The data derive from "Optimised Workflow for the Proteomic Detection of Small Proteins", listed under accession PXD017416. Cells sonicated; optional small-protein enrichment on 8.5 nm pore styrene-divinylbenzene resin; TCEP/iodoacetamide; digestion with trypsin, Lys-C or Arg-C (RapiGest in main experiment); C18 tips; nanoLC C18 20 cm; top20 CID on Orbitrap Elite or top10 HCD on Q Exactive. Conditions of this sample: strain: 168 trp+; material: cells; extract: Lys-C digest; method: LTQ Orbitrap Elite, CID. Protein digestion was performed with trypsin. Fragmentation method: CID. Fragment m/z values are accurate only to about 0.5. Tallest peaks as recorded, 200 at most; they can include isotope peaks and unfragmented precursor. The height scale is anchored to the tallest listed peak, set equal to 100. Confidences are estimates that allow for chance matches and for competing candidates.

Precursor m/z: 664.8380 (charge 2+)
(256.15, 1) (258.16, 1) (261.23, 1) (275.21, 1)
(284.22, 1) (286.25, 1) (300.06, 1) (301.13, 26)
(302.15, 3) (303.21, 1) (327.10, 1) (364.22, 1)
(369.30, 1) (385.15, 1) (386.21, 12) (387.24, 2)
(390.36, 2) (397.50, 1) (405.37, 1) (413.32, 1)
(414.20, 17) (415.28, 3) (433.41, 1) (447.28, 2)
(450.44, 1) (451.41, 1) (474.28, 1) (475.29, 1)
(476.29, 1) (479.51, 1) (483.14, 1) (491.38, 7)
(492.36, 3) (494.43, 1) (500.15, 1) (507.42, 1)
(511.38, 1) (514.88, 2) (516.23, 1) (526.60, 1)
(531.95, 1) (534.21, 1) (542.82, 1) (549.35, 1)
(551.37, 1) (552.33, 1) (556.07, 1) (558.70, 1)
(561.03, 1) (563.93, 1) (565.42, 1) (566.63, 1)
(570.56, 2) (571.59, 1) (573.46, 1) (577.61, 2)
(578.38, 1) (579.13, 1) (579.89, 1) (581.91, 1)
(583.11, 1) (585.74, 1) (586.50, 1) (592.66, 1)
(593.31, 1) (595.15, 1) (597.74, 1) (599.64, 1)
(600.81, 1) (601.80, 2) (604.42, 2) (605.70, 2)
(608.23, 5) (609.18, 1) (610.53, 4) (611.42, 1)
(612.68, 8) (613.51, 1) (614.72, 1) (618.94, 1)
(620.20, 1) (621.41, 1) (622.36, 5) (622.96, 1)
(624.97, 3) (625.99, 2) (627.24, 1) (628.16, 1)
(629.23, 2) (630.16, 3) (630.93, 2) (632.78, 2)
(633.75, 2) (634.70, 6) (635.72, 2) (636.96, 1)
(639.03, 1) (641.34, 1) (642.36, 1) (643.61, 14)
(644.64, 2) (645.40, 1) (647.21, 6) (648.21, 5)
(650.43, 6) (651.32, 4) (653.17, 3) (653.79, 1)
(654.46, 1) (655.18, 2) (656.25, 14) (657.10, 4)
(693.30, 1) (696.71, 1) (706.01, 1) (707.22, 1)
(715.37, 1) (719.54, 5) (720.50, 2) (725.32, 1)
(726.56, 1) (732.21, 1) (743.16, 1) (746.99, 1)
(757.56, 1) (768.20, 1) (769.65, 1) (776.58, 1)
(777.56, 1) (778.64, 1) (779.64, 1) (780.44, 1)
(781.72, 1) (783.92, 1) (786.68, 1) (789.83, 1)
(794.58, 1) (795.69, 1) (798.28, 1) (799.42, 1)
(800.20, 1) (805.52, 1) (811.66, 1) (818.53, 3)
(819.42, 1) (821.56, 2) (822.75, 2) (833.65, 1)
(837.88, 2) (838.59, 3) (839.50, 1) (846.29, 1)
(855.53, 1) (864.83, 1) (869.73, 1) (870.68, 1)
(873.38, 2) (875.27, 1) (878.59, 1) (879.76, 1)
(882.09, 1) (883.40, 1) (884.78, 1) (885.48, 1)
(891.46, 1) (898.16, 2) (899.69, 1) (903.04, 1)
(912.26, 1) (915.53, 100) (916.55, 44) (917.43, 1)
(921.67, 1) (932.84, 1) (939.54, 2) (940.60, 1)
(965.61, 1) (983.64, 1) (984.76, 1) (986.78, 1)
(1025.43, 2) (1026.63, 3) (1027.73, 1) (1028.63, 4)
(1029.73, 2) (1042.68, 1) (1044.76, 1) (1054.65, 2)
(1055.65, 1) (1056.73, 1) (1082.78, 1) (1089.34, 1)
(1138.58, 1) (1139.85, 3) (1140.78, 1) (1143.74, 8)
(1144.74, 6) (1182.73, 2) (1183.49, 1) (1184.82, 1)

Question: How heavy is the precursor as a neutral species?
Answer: Using (m/z − 1.00728) × 2, the mass is 1327.661 Da.

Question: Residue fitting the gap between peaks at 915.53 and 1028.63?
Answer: They sit 113.10 apart, and that matches leucine or isoleucine (L/I) (residue mass 113.08).

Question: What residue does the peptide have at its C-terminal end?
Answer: Lysine, i.e. K.

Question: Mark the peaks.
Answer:
| m/z | ion |
|---|---|
| 915.53 | y8 |
| 916.55 | y8+i |
| 301.13 | b3 |
| 414.20 | b4 |
| 656.25 | p-H2O(2+) |
| 386.21 | a4 |
| 1143.74 | y10 |
| 491.38 | y4 |
| 1144.74 | y10+i |
| 719.54 | y6 |
| 608.23 | y11(2+) |
| 610.53 | b6 |
| 1028.63 | y9 |
| 838.59 | b8 |
| 415.28 | b4+i |
| 1026.63 | a10 |
| 818.53 | y7 |
| 492.36 | y4+i |
| 1029.73 | y9+i |
| 939.54 | b9 |
| 720.50 | y6+i |
| 839.50 | b8+i |
| 940.60 | b9+i |
| 611.42 | b6+i |
| 819.42 | y7+i |

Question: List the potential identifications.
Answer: (cam)-GADIPVDITDQK (fairly high, 90%)

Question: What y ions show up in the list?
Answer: y4, y6, y7, y8, y9, y10 and y11.

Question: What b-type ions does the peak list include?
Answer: b3, b4, b6, b8 and b9.

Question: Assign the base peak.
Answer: The m/z 915.53 peak is y8, meaning the last 8 residues (PVDITDQK), charge 1+.